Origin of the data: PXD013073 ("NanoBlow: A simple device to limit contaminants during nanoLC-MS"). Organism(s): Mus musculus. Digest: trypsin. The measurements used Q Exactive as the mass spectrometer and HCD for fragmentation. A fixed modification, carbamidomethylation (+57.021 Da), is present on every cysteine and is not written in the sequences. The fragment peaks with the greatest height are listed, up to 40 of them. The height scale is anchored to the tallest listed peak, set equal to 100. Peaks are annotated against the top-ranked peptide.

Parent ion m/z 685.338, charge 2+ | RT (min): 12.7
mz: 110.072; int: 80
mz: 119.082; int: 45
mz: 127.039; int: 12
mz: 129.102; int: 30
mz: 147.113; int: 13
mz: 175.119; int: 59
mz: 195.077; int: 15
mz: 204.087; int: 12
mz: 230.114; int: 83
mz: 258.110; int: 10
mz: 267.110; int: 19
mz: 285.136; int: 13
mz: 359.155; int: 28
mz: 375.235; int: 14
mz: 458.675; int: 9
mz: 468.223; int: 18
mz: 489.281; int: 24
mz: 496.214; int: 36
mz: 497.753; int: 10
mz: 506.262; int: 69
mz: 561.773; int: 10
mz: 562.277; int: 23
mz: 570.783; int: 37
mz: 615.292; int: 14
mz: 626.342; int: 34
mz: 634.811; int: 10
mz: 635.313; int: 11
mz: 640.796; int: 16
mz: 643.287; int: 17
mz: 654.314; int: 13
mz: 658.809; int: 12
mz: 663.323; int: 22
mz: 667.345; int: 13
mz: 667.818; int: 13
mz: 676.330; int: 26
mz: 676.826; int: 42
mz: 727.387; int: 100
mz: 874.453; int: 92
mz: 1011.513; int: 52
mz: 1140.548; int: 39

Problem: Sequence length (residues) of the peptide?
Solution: Number of residues: 11.

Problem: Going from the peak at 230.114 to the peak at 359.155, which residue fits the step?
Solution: The match is glutamate (E): gap 129.041, residue mass 129.043.

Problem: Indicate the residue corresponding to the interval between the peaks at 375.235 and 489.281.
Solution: The observed gap, 114.046, agrees with the residue mass of asparagine (N), 114.043.

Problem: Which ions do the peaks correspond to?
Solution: 175.119 y1+ +R; 375.235 y3+ +TV; 489.281 y4+ +N; 626.342 y5+ +H; 727.387 y6+ +T; 874.453 y7+ +F; 1011.513 y8+ +H; 506.262 y8++; 1140.548 y9+ +E; 570.783 y9++; 634.811 y10++ +Q; 230.114 b2+ +TQ; 359.155 b3+ +E; 496.214 b4+ +H; 643.287 b5+ +F; 497.753 y8-NH3++; 561.773 y9-H2O++; 562.277 y9-NH3++; 468.223 a4+; 615.292 a5+; 676.330 precursor-H2O++; 676.826 precursor-NH3++; 258.110 internal-QE; 267.110 internal-EH; 285.136 internal-HF; 110.072 H immonium; 635.313 y10++ 13C

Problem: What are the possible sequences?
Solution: TQEHFTHNTVR [high, 99%]

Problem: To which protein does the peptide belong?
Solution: Protein phosphatase 3 catalytic subunit alpha (Ppp3ca, P63328), residues 244 to 254.

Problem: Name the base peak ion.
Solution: The annotation at m/z 727.387 is y6+, which stands for the last 6 residues (THNTVR), charge 1+.

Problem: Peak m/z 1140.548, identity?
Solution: Ion: y9+. m/z: 1140.548. Corresponds to the last 9 residues (EHFTHNTVR), charge 1+.